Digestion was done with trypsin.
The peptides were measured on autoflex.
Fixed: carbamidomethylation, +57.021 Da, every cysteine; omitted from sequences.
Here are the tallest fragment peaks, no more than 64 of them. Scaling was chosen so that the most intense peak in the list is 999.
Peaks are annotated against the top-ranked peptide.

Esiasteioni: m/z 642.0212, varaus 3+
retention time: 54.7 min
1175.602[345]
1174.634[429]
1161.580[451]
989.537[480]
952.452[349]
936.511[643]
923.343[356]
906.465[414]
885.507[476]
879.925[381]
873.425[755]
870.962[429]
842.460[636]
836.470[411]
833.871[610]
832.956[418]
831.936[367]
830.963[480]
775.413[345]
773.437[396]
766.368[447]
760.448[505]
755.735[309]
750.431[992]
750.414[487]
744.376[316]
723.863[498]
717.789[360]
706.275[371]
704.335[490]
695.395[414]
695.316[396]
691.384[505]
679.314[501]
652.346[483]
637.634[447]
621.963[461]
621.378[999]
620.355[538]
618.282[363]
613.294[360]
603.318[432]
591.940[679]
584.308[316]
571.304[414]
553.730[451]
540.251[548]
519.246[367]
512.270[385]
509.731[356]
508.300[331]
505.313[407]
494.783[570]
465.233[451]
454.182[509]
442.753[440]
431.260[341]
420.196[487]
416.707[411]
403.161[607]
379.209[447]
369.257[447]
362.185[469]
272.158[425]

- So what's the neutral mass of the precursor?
  With 1.00728 as the proton mass, (m/z − 1.00728) × 3 = 1923.042 Da.

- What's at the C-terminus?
  H, histidine.

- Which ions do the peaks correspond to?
  y4	508.30
y5 +L	621.38
y6 +E	750.43
y7 +W	936.51
y8++ +S	512.27
y13++	773.44
b3 +LQH	379.21
b5 +IQ	620.36
b6 +A	691.38
b9++ +PLS	494.78
b10 +W	1174.63
b11++ +E	652.35
b14++ +LVR	836.47
y14-H2O++	832.96
b3-NH3	362.19
b5-NH3	603.32
b8-NH3++	442.75
int. SWE	403.16
int. PLSWE	613.29

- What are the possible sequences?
  LQHIQAPLSWELVRPH 99%